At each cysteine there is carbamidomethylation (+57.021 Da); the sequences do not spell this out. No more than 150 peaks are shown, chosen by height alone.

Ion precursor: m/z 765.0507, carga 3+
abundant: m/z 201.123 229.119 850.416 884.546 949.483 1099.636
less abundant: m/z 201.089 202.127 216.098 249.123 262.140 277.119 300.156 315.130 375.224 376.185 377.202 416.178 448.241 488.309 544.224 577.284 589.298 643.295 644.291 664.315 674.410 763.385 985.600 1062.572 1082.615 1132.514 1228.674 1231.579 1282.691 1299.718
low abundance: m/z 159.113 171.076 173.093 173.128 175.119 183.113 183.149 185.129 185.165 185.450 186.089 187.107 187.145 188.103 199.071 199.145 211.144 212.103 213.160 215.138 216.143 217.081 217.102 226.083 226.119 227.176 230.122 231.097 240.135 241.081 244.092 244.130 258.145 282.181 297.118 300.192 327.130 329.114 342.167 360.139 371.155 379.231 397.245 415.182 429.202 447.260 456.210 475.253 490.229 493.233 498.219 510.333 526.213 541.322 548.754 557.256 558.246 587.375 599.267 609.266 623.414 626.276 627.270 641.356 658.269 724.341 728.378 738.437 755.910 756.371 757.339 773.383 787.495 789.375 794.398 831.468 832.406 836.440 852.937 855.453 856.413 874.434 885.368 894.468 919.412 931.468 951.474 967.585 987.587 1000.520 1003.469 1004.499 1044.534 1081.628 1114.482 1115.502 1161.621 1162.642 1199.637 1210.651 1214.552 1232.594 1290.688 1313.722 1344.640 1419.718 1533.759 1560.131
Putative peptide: FEVVNPSTEEVIVSVSEATEK 0.99
Calculated monoisotopic mass: 2292.1373 Da | Precursor mass error: -3.1 ppm | Intensity explained: 35% | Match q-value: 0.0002 | Protein's organism: Verticillium dahliae | Observed mass: 2292.130 Da | Termini: one end was not made by the enzyme | Stretches of unproven order: F1-E2, P6-S7, T19-K21
Peak identities:
249.123,a2+
258.145,y2-H2O+
277.119,b2+
282.181,IVS-H2O internal
300.192,IVS internal
360.139,TEE internal
376.185,b3+
377.202,y3+
415.182,PSTE internal
447.260,a4+
448.241,y4+
475.253,b4+
544.224,PSTEE internal
577.284,y5+
589.298,b5+
643.295,PSTEEV internal
664.315,y6+
763.385,y7+
773.383,b7+
832.406,y8-H2O+
850.416,y8+
852.937,y16++
856.413,b8-H2O+
874.434,b8+
931.468,y9-H2O+
949.483,y9+
1000.520,y19-NH3++
1003.469,b9+
1062.572,y10+
1115.502,b10-NH3+
1132.514,b10+
1161.621,y11+
1214.552,b11-NH3+
1231.579,b11+
1232.594,b11+ iso1
1290.688,y12+
1419.718,y13+

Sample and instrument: The material is from Verticillium dahliae JR2. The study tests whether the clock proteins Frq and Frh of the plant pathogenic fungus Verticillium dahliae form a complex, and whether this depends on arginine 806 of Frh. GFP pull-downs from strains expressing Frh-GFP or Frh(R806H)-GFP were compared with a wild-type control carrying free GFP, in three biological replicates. Experimental condition: strain: JR2; material: mycelium; medium: simulated xylem medium; time: 2 days; extract: GFP pull-down eluate. Enzymatic digestion was performed using trypsin. Analysis was carried out on Q Exactive HF. Peaks come from MaxQuant's processed lists, in which most multiply charged fragments are given as 1+.